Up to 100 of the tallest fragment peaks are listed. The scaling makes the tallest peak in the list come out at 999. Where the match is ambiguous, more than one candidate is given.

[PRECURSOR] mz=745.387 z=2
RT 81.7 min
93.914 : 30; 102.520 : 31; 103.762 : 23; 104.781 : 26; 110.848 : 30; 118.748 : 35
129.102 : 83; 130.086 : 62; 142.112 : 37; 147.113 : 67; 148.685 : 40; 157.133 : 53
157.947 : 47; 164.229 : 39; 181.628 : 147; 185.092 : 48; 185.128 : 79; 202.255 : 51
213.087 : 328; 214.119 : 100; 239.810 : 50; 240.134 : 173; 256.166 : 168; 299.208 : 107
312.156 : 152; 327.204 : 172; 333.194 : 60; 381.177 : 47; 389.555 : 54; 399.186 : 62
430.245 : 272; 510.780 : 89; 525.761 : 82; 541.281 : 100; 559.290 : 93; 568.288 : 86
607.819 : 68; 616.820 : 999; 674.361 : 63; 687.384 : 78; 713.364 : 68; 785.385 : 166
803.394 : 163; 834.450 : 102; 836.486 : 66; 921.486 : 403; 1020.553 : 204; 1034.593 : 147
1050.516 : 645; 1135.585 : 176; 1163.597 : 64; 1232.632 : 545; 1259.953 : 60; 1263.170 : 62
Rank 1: GSIPDVSFKEPWK (secure)
Modifications: none
Molecular formula: C70H104N16O20
Theoretical neutral mass: 1488.7613 Da
Explained intensity: 64%
Bond coverage: 10 of 12
What each peak is: y1-H2O = 129.102, y1-NH3 = 130.086, y1 = 147.113, int(PD-CO) = 185.092, int(PD) = 213.087, b3-H2O = 240.134, int(PDV) = 312.156, y2 = 333.194, int(PDVS) = 399.186, y3 = 430.245, y8^2 = 510.780, y4-H2O = 541.281, y4 = 559.290, y9^2 = 568.288, y10-H2O^2 = 607.819, y10^2 = 616.820, y5 = 687.384, b8-H2O = 785.385, b8 = 803.394, y6 = 834.450, y7 = 921.486, y8 = 1020.553, y9 = 1135.585, y10 = 1232.632

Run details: Sample: Arabidopsis thaliana. Sample details: genotype: DCS1 overexpression (YFP tag); treatment: immunoprecipitation bait DCS1 (YFP tag). The protease here was trypsin. The mass spectrometer used was Orbitrap Fusion, with HCD as the fragmentation method.